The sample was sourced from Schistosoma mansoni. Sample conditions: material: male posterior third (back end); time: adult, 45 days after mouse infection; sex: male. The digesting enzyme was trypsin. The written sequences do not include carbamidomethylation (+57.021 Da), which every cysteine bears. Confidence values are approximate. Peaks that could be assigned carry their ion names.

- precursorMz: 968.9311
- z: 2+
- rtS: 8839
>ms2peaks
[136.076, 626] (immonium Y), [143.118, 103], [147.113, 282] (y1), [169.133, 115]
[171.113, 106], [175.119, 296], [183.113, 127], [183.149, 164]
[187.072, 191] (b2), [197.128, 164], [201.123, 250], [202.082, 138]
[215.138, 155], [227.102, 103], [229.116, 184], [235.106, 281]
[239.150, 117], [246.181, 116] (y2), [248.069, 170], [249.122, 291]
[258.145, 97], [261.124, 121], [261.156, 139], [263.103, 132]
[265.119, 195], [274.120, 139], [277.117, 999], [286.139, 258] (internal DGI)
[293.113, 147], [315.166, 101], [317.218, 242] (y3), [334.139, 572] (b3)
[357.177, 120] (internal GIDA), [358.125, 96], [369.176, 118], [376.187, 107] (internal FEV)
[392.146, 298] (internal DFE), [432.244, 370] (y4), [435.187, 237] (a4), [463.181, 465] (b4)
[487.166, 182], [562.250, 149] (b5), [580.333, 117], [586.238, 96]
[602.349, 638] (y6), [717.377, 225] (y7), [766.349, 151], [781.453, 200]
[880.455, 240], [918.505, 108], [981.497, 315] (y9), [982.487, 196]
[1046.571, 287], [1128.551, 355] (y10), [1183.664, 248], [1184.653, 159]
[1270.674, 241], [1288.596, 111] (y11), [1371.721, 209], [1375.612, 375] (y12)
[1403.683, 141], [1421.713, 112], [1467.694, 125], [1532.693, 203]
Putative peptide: ADFEVSCFTYDGIDAVK
Est. probability: 0.99
Other candidates: none found
Monoisotopic mass: 1935.8560 Da
Precursor error: -4.3 ppm
Explained intensity: 43%
Cleavages seen: 13 of 16
Organism: Schistosoma mansoni
Measured neutral mass: 1935.848 Da
Probable co-eluting peptide: VRPLDTVHQLM[Oxidation]DLTSPNAYHLIVTR [z=3] - y1 175.119, b7 781.453, b9 1046.571, y10 1183.664, b12 1421.713